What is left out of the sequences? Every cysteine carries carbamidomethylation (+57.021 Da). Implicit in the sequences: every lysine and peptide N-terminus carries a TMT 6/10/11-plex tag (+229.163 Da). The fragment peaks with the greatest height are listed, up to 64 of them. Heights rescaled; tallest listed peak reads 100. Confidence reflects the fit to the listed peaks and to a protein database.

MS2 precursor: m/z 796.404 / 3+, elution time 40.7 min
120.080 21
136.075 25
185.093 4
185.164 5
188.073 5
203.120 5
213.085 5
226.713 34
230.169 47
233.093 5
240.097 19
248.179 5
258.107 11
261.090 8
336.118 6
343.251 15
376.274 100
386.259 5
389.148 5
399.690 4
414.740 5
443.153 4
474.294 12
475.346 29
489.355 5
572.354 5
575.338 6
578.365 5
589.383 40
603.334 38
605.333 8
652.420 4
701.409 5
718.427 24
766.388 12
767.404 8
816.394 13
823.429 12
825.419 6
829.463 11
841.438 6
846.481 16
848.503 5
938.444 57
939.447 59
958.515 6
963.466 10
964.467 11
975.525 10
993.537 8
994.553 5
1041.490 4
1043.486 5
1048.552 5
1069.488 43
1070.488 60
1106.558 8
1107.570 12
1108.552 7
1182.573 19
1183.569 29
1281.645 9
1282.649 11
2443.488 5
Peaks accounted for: [(376.27, "y1"), (939.45, "b6 13C"), (938.44, "b6"), (230.17, "cleaved tag"), (1069.49, "b7"), (589.38, "y3"), (603.33, "b3"), (475.35, "y2"), (136.08, "imm Y"), (718.43, "y4"), (240.10, "EQ-H2O internal"), (1182.57, "b8"), (846.48, "y5"), (343.25, "b1"), (823.43, "b5"), (474.29, "b2"), (766.39, "b4"), (1282.65, "b9 13C"), (258.11, "EQ internal"), (829.46, "y5-NH3"), (975.53, "y6"), (1281.65, "b9"), (767.40, "b4 13C"), (261.09, "ME internal"), (1106.56, "y7"), (336.12, "YGN[+0.9840] internal"), (958.52, "y6-NH3"), (575.34, "a3"), (389.15, "MEQ internal"), (233.09, "ME-CO internal"), (414.74, "y5-H2O²⁺"), (572.35, "y3-NH3"), (701.41, "y4-NH3"), (1041.49, "a7")]
Match: LMEYGN[+0.9840]MLVMEQENVK
Certainty: almost certain
Close rivals: none
Bond coverage: 15 of 15
Observed mass: 2386.190 Da
Stretches of unproven order: none

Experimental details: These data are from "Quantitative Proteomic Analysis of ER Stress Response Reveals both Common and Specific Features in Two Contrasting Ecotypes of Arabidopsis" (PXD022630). Taxon: Arabidopsis thaliana. The sample was digested using trypsin. The spectra come from Q Exactive, and fragmentation was by HCD.